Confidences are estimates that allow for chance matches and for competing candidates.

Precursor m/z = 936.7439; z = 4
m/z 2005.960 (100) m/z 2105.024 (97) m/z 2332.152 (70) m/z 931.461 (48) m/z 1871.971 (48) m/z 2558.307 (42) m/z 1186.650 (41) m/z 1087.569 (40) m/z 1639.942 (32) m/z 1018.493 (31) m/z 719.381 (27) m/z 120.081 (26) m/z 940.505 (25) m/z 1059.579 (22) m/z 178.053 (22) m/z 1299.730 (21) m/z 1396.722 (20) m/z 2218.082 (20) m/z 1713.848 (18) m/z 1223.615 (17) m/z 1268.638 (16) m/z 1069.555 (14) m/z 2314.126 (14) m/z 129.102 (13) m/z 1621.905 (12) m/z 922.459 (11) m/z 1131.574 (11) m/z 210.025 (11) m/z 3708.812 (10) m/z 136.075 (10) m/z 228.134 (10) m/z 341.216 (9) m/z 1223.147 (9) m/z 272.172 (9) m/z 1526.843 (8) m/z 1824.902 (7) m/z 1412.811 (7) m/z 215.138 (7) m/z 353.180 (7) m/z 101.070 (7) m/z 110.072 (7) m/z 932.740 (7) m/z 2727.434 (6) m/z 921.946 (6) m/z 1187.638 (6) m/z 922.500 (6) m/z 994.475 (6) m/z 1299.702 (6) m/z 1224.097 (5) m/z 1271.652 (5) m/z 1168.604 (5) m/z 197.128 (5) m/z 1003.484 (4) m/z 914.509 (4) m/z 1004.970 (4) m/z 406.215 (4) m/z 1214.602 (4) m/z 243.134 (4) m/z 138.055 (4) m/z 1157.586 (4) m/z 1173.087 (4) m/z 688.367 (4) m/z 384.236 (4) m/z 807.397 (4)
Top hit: EIQKLAEQFVLLNLVYETTDKHLSPDGQYVPR - near certain
Chemical formula: C170H267N43O52; Mass error: -2.8 ppm; Share of listed intensity explained: 80%; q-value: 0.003; Protein match: Anterior gradient protein 2 homolog (AGR2, O95994); Organism: Homo sapiens; Neutral mass: 3742.946 Da; Order taken from the database: E1-I2, Q3-Q8, T18-D20, P25-D26, G27-V30, P31-R32
What each peak is:
272.17: y2
719.38: y6
931.46: y8
1018.49: y9
1131.57: y10
1268.64: y11
1396.72: y12
1713.85: y15
921.95: y16^2
2005.96: y17
1003.48: y17^2
2105.02: y18
2218.08: y19
2332.15: y20
2558.31: y22
243.13: b2
940.51: b8
1087.57: b9
1186.65: b10
1299.73: b11
1412.81: b12
1526.84: b13
1639.94: b14
1824.90: y16-H2O
994.48: y17-H2O^2
2314.13: y20-H2O
1157.59: y20-H2O^2
1214.60: y21-NH3^2
353.18: b3-H2O
922.50: b8-H2O
1069.56: b9-H2O
1621.91: b14-H2O
215.14: a2
1059.58: a9
197.13: internal-VP
228.13: internal-LN
341.22: internal-LLN
101.07: Imm-Q
110.07: Imm-H
120.08: Imm-F
136.08: Imm-Y

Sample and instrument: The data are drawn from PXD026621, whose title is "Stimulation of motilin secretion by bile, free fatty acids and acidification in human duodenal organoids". Sample origin: Homo sapiens. The study characterises human duodenal motilin-expressing M-cells using CRISPR-engineered MLN-Venus reporter organoids. Venus-positive and Venus-negative cells were purified by FACS from differentiated organoids and their peptide content was profiled by LC-MS/MS peptidomics. Sample details: strain: MLN-Venus human duodenal organoid line; material: FACS-sorted duodenal organoid cells; genotype: MLN-Venus reporter knock-in; medium: IF* organoid medium with Notch and MEK inhibitors (DAPT, PD0325901); extract: 6 M guanidine hydrochloride lysis, solid-phase extraction, reduced and alkylated. enzyme=trypsin. For these measurements the instrument was Q Exactive.